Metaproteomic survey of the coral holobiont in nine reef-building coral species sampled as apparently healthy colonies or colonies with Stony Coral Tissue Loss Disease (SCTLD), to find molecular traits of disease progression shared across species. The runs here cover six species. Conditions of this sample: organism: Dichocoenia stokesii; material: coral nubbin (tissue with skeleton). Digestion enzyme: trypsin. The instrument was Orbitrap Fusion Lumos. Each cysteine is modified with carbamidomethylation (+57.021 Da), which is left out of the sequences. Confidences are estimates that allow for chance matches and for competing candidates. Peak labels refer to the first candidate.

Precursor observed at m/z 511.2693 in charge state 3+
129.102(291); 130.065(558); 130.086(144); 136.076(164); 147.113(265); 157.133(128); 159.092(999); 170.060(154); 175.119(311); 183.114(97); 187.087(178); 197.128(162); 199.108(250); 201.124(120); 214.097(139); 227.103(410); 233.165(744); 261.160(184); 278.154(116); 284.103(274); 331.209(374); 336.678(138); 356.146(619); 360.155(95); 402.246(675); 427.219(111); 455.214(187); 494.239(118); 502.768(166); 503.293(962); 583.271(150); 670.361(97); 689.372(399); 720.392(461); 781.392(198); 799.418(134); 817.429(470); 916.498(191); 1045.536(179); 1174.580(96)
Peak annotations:
y1 175.12
y3 331.21
y4 402.25
y5 503.29
y6 689.37
y8 817.43
y9 916.50
y10 1045.54
y11 1174.58
b2 261.16
y6-NH3++ 336.68
y8-H2O 799.42
a2 233.17
int(PE-CO) 199.11
int(PE) 227.10
int(PEE) 356.15
int(PEEV) 455.21
int(PEEVGA) 583.27
imm W 159.09
Leading candidate: FLPEEVGAWTAGVR
Probability correct: 99%
Alternative assignments: -
PTMs: none
Elemental formula: C71H106N18O20
Calculated monoisotopic mass: 1530.7831 Da
Intensity explained: 65%
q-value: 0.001